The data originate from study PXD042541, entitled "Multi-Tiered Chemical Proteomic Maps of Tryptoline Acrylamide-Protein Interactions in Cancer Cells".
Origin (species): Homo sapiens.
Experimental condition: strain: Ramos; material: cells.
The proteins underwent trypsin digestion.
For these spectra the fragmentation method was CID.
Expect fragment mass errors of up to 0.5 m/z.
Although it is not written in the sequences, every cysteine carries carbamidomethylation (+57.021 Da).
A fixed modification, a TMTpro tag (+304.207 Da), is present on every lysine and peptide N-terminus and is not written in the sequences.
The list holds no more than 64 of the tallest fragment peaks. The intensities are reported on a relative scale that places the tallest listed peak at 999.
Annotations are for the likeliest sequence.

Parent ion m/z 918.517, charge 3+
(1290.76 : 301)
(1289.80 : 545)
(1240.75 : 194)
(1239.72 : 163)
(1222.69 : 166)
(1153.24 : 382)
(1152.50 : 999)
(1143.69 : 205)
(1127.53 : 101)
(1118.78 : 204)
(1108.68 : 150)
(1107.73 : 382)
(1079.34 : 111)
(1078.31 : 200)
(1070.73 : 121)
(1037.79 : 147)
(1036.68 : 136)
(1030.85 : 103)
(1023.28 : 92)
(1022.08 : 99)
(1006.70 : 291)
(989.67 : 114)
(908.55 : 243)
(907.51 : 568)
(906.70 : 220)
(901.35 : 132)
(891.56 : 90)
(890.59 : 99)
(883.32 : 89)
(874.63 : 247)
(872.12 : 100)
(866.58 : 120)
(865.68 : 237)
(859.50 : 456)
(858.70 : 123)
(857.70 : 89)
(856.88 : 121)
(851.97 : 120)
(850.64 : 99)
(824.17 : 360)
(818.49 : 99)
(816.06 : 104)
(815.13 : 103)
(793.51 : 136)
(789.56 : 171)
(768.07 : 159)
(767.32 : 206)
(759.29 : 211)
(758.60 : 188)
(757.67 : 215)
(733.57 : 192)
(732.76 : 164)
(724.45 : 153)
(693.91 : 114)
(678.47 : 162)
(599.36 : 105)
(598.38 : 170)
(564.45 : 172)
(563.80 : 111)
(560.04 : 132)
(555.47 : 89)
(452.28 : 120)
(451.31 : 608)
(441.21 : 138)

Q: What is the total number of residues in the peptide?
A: Residue count: 19.

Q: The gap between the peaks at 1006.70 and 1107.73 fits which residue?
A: The spacing of 101.03 matches threonine (T), whose residue mass is 101.05.

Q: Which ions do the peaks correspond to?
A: 451.31 -> y1 | 452.28 -> y1 M+1 | 564.45 -> y2 | 678.47 -> y3 | 693.91 -> b10(2+) | 789.56 -> b4 | 793.51 -> y4 | 815.13 -> b12-18(2+) | 818.49 -> y12(2+) | 824.17 -> b12(2+) | 865.68 -> b13-18(2+) | 883.32 -> y13(2+) | 890.59 -> y5-17 | 907.51 -> y5 | 908.55 -> y5 M+1 | 989.67 -> b6 | 1006.70 -> y6 | 1107.73 -> y7 | 1108.68 -> y7 M+1 | 1118.78 -> b7 | 1152.50 -> b18(2+) | 1289.80 -> b9 | 1290.76 -> b9 M+1

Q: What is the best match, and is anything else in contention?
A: LEELSLEGNPFLTVNDNLK
Probability: 99%
Other contenders: none

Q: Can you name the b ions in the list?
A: b4, b6, b7, b9, b10, b12 and b18.

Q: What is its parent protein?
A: Leucine-rich repeat and WD repeat-containing protein 1 (LRWD1, Q9UFC0), residues 93 to 111.

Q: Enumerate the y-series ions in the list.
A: y1, y2, y3, y4, y5, y6, y7, y12 and y13.